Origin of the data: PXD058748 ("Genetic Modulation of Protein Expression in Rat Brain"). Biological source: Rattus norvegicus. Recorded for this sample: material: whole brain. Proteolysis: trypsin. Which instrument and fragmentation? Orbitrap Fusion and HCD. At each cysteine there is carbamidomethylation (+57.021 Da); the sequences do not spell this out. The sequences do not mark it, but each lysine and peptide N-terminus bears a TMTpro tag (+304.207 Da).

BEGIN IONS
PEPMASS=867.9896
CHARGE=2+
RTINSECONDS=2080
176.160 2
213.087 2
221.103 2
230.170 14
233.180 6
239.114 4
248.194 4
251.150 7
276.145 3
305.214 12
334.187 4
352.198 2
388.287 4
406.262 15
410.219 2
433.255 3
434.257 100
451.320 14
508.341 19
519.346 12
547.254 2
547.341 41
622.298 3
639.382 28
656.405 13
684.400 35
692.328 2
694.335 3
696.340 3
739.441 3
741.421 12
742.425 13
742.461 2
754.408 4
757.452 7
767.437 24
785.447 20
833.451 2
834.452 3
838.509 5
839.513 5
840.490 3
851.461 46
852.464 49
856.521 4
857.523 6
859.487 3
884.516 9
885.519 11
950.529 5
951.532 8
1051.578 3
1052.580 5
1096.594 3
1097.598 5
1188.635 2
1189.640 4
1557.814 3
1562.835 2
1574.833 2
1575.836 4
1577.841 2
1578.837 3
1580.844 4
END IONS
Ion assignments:
451.320 y1
508.341 y2
639.382 y3
754.408 y4
851.461 y5
950.529 y6
1051.578 y7
1188.635 y8
434.257 b1
547.341 b2
684.400 b3
785.447 b4
884.516 b5
1096.594 b7
833.451 y5-H2O
767.437 b4-H2O
406.262 a1
519.346 a2
656.405 a3
757.452 a4
856.521 a5
213.087 int. PD
221.103 int. HT-H2O
239.114 int. HT
251.150 int. IH
334.187 int. IHT-H2O
352.198 int. IHT
305.214 whole tag
852.464 y5 isotope
1097.598 b7 isotope
Rank 1: EIHTVPDMGK - 99%
PTMs: only the fixed ones | Calculated mass: 1733.9631 Da | Mass error: +0.9 ppm | Intensity explained: 76% | Cleavages seen: 9 of 9 | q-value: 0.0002 | Source protein: Serine/threonine-protein phosphatase 2A activator (Ptpa, A0ABK0L0P6) | Neutral mass: 1733.965 Da | Residues whose order the peaks leave open: none